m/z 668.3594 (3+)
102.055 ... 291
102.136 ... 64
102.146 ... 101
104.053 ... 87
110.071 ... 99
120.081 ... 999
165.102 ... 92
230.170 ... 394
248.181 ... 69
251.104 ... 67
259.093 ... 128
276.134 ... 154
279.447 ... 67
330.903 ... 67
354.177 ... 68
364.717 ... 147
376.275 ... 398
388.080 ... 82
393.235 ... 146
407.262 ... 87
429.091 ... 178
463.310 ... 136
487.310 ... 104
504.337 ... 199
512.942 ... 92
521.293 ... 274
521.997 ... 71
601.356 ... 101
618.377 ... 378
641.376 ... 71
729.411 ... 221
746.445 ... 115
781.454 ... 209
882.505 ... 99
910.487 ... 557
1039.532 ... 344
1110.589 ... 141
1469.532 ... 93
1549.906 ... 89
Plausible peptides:
- [+229.1629]-YQFLEEAFQNQK[+229.1629] 50%
- [+229.1629]-YQFIEEAFQNQK[+229.1629] 50%
The sequence fits with Ile and with Leu.
Peak annotations for the leading candidate:
m/z 120.08: imm. F
m/z 910.49: b5
m/z 376.28: y1
m/z 230.17: whole tag
m/z 618.38: y3
m/z 1039.53: b6
m/z 102.06: imm. E
m/z 521.29: b2
m/z 729.41: y4-NH3
m/z 781.45: b4
m/z 504.34: y2
m/z 276.13: int(QF)
m/z 393.24: b1
m/z 1110.59: b7
m/z 259.09: int(EE)
m/z 746.45: y4
m/z 487.31: y2-NH3
m/z 601.36: y3-NH3

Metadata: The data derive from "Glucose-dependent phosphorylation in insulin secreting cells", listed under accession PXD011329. Organism of origin: Rattus norvegicus. Digestion protease: trypsin. Acquired on LTQ Orbitrap Elite.